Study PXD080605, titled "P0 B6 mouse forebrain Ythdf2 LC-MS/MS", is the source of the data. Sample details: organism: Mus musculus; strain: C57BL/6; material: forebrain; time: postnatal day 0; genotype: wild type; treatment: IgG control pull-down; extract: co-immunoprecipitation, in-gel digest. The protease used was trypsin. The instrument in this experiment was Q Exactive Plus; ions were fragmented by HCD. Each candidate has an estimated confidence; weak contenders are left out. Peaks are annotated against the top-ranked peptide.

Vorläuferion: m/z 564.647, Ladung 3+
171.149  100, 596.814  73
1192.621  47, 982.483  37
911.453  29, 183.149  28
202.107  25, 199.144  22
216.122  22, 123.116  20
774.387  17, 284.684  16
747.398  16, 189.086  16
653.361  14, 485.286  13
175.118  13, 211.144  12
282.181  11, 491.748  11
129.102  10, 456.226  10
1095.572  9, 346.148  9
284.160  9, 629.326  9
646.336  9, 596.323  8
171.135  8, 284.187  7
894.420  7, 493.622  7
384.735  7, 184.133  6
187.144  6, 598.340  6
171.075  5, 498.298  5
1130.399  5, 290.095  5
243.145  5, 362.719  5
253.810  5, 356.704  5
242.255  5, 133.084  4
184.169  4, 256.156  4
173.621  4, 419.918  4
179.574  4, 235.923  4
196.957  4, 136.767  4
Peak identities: 175.12 (y1), 646.34 (y4), 774.39 (y5), 911.45 (y6), 456.23 (y6++), 982.48 (y7), 491.75 (y7++), 1095.57 (y8), 1192.62 (y9), 596.81 (y9++), 653.36 (y10++), 747.40 (y12++), 199.14 (b2), 894.42 (y6-NH3), 171.15 (a2), 171.08 (int ST-H2O), 183.15 (int LP-CO), 189.09 (int ST), 211.14 (int LP), 282.18 (int PIA)
Candidate: VVSTLPIAHQD[Carbamidomethyl]WLR
How sure: favoured